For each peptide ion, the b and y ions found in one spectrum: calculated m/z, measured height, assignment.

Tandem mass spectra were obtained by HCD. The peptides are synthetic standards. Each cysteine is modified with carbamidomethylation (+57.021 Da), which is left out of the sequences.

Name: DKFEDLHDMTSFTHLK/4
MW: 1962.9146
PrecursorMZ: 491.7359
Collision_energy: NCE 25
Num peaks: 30
147.113 19 y1
199.132 3 y3++
244.129 16 b2
249.655 11 y4++
260.197 13 y2
323.190 11 y5++
366.706 12 y6++
391.198 5 b3
397.256 18 y3
406.197 17 y10+++
443.209 11 b7++
443.892 100 y11+++
482.234 6 y12+++
498.303 57 y4
500.722 18 b8++
520.240 3 b4
525.249 6 y13+++
540.263 16 y9++
566.242 10 b9++
574.271 71 y14+++
608.793 13 y10++
616.766 11 b10++
635.267 50 b5
645.372 31 y5
660.282 24 b11++
722.848 15 y12++
732.404 18 y6
748.351 4 b6
787.369 9 y13++
833.452 7 y7

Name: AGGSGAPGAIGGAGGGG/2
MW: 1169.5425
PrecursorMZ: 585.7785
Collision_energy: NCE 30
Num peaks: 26
129.066 4 b2
133.061 30 y2
186.087 12 b3
190.082 13 y3
247.104 23 y4
273.119 6 b4
318.141 8 y5
330.141 14 b5
375.162 9 y6
401.178 31 b6
432.184 49 y7
498.231 4 b7
545.268 27 y8
555.252 5 b8
616.305 3 y9
626.289 20 b9
673.326 4 y10
739.373 14 b10
770.379 100 y11
796.395 4 b11
841.416 3 y12
853.416 10 b12
924.453 6 b13
981.475 3 b14
1038.496 4 b15
1099.513 2 y16

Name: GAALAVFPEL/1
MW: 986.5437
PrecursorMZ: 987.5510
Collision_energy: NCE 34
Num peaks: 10
129.066 3 b2
132.102 1 y1
200.103 34 b3
261.145 6 y2
313.187 36 b4
358.197 100 y3
384.224 77 b5
483.293 24 b6
505.266 41 y4
630.361 2 b7

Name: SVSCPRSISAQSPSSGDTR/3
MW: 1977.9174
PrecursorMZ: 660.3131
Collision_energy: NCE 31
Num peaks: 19
175.119 17 y1
187.108 28 b2
276.167 56 y2
360.170 39 y7++
403.686 8 y8++
448.215 5 y4
535.247 11 y5
622.279 33 y6
630.804 5 b12++
719.332 100 y7
773.384 12 y15++
806.364 45 y8
853.400 5 y16++
887.440 9 b8
896.916 95 y17++
934.422 8 y9
1045.510 22 b10
1173.568 13 b11
1260.600 17 b12